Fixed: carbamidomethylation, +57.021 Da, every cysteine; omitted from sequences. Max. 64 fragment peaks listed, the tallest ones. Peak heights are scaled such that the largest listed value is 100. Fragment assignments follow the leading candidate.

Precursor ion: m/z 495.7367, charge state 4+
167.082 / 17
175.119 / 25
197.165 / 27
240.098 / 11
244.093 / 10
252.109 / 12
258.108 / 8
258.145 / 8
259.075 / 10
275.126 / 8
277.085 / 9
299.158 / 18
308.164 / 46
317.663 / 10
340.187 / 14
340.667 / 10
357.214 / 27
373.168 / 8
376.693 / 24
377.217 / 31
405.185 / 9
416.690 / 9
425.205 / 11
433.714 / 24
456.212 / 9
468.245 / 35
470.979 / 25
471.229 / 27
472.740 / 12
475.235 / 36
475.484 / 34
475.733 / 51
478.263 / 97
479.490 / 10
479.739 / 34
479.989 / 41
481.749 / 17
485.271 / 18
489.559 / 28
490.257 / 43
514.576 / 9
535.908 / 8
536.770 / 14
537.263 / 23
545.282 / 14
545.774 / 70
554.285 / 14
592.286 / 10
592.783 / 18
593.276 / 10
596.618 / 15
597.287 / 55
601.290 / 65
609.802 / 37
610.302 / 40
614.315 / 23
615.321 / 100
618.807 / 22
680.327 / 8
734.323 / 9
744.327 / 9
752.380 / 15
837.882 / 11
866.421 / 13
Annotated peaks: 175.119 (y(1) +R); 377.217 (y(3) +TT); 478.263 (y(4) +T); 615.321 (y(5) +H); 308.164 (y(5)++); 752.380 (y(6) +H); 376.693 (y(6)++); 866.421 (y(7) +N); 433.714 (y(7)++); 490.257 (y(8)++ +L); 545.774 (y(9)++ +Q[-17.0265]); 456.212 (y(11)+++ +M[+15.9949]E); 357.214 (b(3) +KLD); 485.271 (b(4) +Q); 614.315 (b(5) +E); 299.158 (y(5)-H2O++); 425.205 (y(7)-NH3++); 481.749 (y(8)-NH3++); 536.770 (y(9)-H2O++); 537.263 (y(9)-NH3++); 601.290 (y(10)-H2O++); 340.187 (b(3)-NH3); 468.245 (b(4)-NH3); 597.287 (b(5)-NH3); 744.327 (b(6)-NH3); 479.739 (parent-CH4SO++++); 240.098 (int QE-H2O); 244.093 (int DQ); 252.109 (int NH); 258.108 (int QE); 259.075 (int EM[+15.9949]-H2O); 275.126 (int HH); 277.085 (int EM[+15.9949]); 479.989 (parent-CH4SO++++ isotope)
Matches: {"KLDQEM[+15.9949]EQ[-17.0265]LNHHTTTR": "50%", "KLDQ[-17.0265]EM[+15.9949]EQLNHHTTTR": "20%", "none of these": "30%"}
Same sequence; the site is what is uncertain.
Measured neutral mass: 1978.918 Da

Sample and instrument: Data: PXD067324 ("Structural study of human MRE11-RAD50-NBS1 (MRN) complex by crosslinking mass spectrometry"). Material from Homo sapiens was analysed. Crosslinking mass spectrometry of purified recombinant human MRE11-RAD50-NBS1 (MRN) complex bound to DNA in the presence of ATM, to support cryo-EM structural models of DNA end sensing. One crosslinked gel sample was injected twice with two stepped collision energy settings. Conditions of this sample: material: purified recombinant MRN complex with ATM and DNA; strain: Expi293F (expression host); treatment: BS3 crosslinking with 80 bp dsDNA, ATP and ATM; extract: in-gel trypsin digest. Proteolytic enzyme: trypsin. The instrument used was Orbitrap Exploris 480. Where isotope peaks gave a fragment's charge, it was converted to its singly charged m/z.